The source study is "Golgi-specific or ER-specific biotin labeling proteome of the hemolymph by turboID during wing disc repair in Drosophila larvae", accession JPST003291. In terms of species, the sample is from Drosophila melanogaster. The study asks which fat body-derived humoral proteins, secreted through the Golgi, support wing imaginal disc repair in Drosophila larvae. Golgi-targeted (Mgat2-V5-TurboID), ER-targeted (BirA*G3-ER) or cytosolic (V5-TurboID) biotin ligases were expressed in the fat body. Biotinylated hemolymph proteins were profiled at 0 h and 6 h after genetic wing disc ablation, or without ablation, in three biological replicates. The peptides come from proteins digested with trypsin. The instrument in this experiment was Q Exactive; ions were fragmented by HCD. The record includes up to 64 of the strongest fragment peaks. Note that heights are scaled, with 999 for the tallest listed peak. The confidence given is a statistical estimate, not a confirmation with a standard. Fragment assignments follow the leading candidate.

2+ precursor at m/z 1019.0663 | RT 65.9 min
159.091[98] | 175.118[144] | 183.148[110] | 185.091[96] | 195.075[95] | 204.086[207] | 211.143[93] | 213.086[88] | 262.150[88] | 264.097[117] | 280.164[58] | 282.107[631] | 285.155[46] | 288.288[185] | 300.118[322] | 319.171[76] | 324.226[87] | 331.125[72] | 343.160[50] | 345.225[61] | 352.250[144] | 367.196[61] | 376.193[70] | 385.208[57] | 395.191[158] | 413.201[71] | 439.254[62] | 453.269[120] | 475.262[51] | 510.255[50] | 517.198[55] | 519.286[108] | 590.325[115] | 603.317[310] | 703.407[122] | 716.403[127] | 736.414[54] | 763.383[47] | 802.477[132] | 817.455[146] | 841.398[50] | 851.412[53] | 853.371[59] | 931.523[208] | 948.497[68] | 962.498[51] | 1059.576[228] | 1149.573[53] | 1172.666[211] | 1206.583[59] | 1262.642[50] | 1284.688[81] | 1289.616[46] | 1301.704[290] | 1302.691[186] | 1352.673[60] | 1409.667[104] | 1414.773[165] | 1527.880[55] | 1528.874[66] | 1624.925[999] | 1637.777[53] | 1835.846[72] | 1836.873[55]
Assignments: {"y1 +R": 175.12, "y3 +SG": 319.17, "y5 +SI": 519.29, "y6 +A": 590.33, "y7 +I": 703.41, "y8 +V": 802.48, "y9 +E": 931.52, "y10 +Q": 1059.58, "y11 +L": 1172.67, "y12 +E": 1301.70, "y13 +L": 1414.77, "y14 +L": 1527.88, "y15 +P": 1624.93, "b2 +DP": 213.09, "b3 +S": 300.12, "b4 +L": 413.20, "b5 +P": 510.26, "b7 +LL": 736.41, "y12-NH3": 1284.69, "b2-H2O": 195.08, "b3-H2O": 282.11, "b4-H2O": 395.19, "a2": 185.09, "a4": 385.21, "internal LP-CO": 183.15, "internal LP": 211.14, "internal LPL": 324.23, "internal PLLE": 453.27, "y14 13C": 1528.87}
Potential peptides:
- DPSLPLLELQEVIASISGR (99%)
Formula: C90H153N23O30
Monoisotopic mass: 2036.1154 Da
Precursor error: +1.3 ppm
Backbone bonds with an ion: 15 of 18
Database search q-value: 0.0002
Species: Drosophila melanogaster
Order not fixed by the main ion series: D1-P2, S15-I16, S17-G18